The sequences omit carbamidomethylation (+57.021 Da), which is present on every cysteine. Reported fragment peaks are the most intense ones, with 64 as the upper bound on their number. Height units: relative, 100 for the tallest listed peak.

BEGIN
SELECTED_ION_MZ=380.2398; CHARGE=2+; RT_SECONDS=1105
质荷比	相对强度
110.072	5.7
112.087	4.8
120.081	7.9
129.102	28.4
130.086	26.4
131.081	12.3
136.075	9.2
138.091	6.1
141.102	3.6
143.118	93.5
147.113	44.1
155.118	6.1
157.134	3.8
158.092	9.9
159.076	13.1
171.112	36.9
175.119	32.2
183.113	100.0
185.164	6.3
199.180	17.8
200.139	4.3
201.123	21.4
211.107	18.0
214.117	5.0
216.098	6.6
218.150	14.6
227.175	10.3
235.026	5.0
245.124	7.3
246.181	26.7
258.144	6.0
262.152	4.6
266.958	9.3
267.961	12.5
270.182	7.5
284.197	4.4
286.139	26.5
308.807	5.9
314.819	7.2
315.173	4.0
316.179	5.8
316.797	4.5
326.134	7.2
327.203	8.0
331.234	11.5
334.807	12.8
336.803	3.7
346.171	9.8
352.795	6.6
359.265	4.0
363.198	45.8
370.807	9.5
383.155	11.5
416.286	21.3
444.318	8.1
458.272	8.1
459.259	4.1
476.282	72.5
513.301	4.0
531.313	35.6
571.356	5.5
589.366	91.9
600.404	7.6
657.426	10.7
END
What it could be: {"AVILTSR": 0.99}
Modified residues: none; Monoisotopic mass: 758.4650 Da; Precursor mass error: +0.0 ppm; Bond coverage: 5 of 6; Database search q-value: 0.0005; Observed mass: 758.465 Da; Residues the ladder does not order: A1-V2
Explained peaks: 175.119 is y1; 262.152 is y2; 363.198 is y3; 476.282 is y4; 589.366 is y5; 171.112 is b2; 284.197 is b3; 158.092 is y1-NH3; 245.124 is y2-NH3; 346.171 is y3-NH3; 458.272 is y4-H2O; 459.259 is y4-NH3; 571.356 is y5-H2O; 143.118 is a2; 112.087 is imm. R-NH3

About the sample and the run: Digest: trypsin. The fragmentation method was HCD, and the measurements were made on Q Exactive.